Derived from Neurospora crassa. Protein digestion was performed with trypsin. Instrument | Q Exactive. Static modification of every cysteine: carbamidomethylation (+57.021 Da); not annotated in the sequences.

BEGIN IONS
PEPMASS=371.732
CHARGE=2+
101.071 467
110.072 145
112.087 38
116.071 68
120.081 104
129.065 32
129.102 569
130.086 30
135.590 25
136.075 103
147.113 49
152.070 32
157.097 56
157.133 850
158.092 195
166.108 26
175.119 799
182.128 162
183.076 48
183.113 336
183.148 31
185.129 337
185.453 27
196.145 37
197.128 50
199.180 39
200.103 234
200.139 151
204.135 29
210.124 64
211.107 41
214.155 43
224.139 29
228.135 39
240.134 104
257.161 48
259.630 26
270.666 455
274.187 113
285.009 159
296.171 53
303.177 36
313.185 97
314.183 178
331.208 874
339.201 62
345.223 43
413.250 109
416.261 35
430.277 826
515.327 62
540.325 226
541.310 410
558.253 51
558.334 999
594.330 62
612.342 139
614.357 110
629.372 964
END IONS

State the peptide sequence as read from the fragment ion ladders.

The precursor appears at m/z 371.732 with charge 2+; its neutral mass is 741.449 Da.

y series read C-terminus first; origin at water plus a proton (19.018):
y1 175.119: +156.101 = R
y2 274.187: +99.068 = V
y3 331.208: +57.021 = G
y4 430.277: +99.069 = V
y5 558.334: +128.057 = Q
y6 629.372: +71.038 = A
Subtract the last y ion from the whole peptide (MH+): 113.08 = L/I

The b ions, taken from the N-terminus, build up from a proton (1.007):
b2 185.129: +184.122 = a mass that would fit A + L/I
b3 313.185: +128.056 = Q

The matching sequence is LAQVGVR, which has a calculated mass of 741.450 Da. The ladders do not distinguish L from I.

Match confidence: very high
Interpreted peaks:
558.334  y5+
629.372  y6+
331.208  y3+
157.133  a2+
430.277  y4+
175.119  y1+
129.102  VG-CO internal
101.071  Q immonium
541.310  y5-NH3+
185.129  b2+
200.103  AQ internal
158.092  y1-NH3+
314.183  y3-NH3+
200.139  QV-CO internal
612.342  y6-NH3+
274.187  y2+
413.250  y4-NH3+
313.185  b3+
157.097  VG internal
257.161  y2-NH3+
228.135  QV internal
112.087  R-NH3 immonium